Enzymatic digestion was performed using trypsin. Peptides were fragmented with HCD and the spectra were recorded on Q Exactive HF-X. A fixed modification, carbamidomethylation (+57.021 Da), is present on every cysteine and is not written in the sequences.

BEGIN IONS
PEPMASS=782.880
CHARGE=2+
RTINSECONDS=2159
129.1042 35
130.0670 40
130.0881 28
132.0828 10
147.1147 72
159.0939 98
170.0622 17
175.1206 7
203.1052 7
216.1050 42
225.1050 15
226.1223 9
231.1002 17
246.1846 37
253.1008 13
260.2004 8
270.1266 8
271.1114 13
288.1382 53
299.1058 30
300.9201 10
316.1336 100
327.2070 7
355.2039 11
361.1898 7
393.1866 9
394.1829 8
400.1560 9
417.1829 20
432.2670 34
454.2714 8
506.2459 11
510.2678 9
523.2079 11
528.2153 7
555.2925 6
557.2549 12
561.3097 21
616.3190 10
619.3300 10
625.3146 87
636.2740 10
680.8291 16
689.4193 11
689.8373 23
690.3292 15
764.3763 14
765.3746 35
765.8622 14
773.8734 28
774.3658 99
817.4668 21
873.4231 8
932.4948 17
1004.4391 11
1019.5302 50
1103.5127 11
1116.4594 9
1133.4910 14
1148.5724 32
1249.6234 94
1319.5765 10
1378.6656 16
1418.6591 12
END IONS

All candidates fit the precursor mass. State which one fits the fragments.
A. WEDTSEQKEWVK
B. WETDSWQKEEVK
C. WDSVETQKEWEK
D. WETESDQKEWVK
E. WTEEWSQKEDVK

The answer is D.

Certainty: 0.99
Ion assignments:
| m/z | ion |
|---|---|
| 147.1147 | y(1)+ |
| 246.1846 | y(2)+ |
| 432.2670 | y(3)+ |
| 561.3097 | y(4)+ |
| 817.4668 | y(6)+ |
| 932.4948 | y(7)+ |
| 1019.5302 | y(8)+ |
| 510.2678 | y(8)++ |
| 1148.5724 | y(9)+ |
| 1249.6234 | y(10)+ |
| 625.3146 | y(10)++ |
| 1378.6656 | y(11)+ |
| 689.8373 | y(11)++ |
| 316.1336 | b(2)+ |
| 417.1829 | b(3)+ |
| 1004.4391 | b(8)+ |
| 1133.4910 | b(9)+ |
| 1319.5765 | b(10)+ |
| 129.1042 | y(1)-H2O+ |
| 130.0881 | y(1)-NH3+ |
| 680.8291 | y(11)-H2O++ |
| 528.2153 | b(4)-H2O+ |
| 1116.4594 | b(9)-NH3+ |
| 288.1382 | a(2)+ |
| 773.8734 | parent-H2O++ |
| 774.3658 | parent-NH3++ |
| 203.1052 | ET-CO internal |
| 231.1002 | ET internal |
| 159.0939 | Imm-W |